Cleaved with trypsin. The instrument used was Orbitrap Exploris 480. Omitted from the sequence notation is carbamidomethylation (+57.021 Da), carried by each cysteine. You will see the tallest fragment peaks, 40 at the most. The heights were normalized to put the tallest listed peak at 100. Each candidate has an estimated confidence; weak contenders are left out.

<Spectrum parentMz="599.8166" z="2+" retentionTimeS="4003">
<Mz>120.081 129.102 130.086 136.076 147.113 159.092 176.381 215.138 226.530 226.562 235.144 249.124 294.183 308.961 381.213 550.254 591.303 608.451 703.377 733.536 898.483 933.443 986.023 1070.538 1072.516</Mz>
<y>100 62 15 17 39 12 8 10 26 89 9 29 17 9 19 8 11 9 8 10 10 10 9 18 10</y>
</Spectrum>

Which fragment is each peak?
[(147.113, "y1"), (294.183, "y2"), (381.213, "y3"), (898.483, "y7"), (1070.538, "y9"), (129.102, "y1-H2O"), (130.086, "y1-NH3"), (591.303, "precursor-NH3 2+"), (120.081, "immonium F"), (159.092, "immonium W")]

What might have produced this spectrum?
1) KGDWLFASFK	firm, 99%

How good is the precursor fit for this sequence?
The calculated m/z comes out at 599.8164, for an error of +0.3 ppm.

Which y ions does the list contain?
y1, y2, y3, y7 and y9.

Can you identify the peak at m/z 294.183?
The m/z 294.183 peak is y2, meaning the last 2 residues (FK), charge 1+.